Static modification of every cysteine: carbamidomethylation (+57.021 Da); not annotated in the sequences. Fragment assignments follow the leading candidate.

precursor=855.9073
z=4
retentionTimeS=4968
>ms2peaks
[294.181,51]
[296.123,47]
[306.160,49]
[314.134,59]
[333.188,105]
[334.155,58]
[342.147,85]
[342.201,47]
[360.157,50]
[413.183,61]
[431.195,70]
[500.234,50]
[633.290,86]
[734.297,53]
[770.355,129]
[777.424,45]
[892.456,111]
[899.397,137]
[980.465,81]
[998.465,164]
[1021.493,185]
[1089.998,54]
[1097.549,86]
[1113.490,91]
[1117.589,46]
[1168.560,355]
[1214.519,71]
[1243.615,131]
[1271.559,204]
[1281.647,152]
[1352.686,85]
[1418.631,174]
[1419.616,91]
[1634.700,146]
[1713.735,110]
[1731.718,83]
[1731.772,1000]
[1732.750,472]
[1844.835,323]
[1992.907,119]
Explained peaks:
y3 +SAR: 333.188
y6 +NAD: 633.290
y7 +H: 770.355
y8 +E: 899.397
y9 +V: 998.465
y10 +D: 1113.490
y12 +GT: 1271.559
y13 +F: 1418.631
y15 +SE: 1634.700
y16 +P: 1731.772
y17 +L: 1844.835
b3 +IID: 342.201
b12: 1243.615
y9-18: 980.465
y16-18: 1713.735
b11-18: 1097.549
PSE-18 internal: 296.123
WF-28 internal: 306.160
PSE internal: 314.134
WF internal: 334.155
Ranking:
- IIDAAEQSTSVQWFLPSEFGTDVEHNADSAR (fairly high)
Theoretical neutral mass: 3419.5906 Da
Mass error: +2.8 ppm
Intensity explained: 59%
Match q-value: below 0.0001
From protein: NmrA-like domain-containing protein (SMACR_06926, A0A8S8ZX20)
Position in protein: 113-143
Measured neutral mass: 3419.600 Da
Order not shown by the fragments: I1-D3, A4-Q12, W13-F14, S17-E18, G20-T21, N26-D28, S29-R31
Probable co-eluting peptide: EVMALFEDAQNAVFK/2 at m/z 856.42, with y2 294.181, b3 360.157, b4 431.195, y7 777.424, y8 892.456, y9 1021.493, y10 1168.560, y11 1281.647, y12 1352.686

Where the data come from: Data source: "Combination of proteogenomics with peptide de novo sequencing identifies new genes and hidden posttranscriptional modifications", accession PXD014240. Source organism: Sordaria macrospora. Digestion of the proteins employed trypsin.